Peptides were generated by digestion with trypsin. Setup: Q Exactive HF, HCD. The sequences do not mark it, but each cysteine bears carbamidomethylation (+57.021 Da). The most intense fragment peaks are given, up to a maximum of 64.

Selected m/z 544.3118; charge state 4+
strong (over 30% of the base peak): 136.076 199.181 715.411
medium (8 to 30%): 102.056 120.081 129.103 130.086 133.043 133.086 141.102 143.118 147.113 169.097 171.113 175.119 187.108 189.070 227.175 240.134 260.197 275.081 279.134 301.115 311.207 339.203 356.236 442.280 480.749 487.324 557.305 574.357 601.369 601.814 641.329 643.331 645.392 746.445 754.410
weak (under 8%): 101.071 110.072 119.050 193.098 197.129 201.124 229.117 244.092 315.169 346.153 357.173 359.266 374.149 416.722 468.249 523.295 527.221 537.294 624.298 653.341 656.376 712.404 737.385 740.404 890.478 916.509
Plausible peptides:
  LIPAAVEGGLHQIETASGAVLK | confident
Modifications: none
Chemical formula: C97H164N26O30
Monoisotopic mass: 2173.2107 Da
Precursor mass error: +3.4 ppm
Bond coverage: 11 of 21
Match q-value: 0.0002
Neutral mass: 2173.218 Da
Residues the ladder does not order: P3-A4, A5-V6, E7-G8, G9-E14, G18-A19
Peak identities:
| m/z | ion |
|---|---|
| 147.11 | y1 |
| 260.20 | y2 |
| 359.27 | y3 |
| 487.32 | y5 |
| 574.36 | y6 |
| 645.39 | y7 |
| 746.45 | y8 |
| 712.40 | y14++ |
| 537.29 | y16+++ |
| 890.48 | y18++ |
| 227.18 | b2 |
| 129.10 | y1-H2O |
| 130.09 | y1-NH3 |
| 199.18 | a2 |
| 240.13 | internal-PAA |
| 244.09 | internal-EGG |
| 315.17 | internal-SGAV |
| 339.20 | internal-PAAV |
| 468.25 | internal-PAAVE |
| 101.07 | immonium Q |
| 102.06 | immonium E |
| 110.07 | immonium H |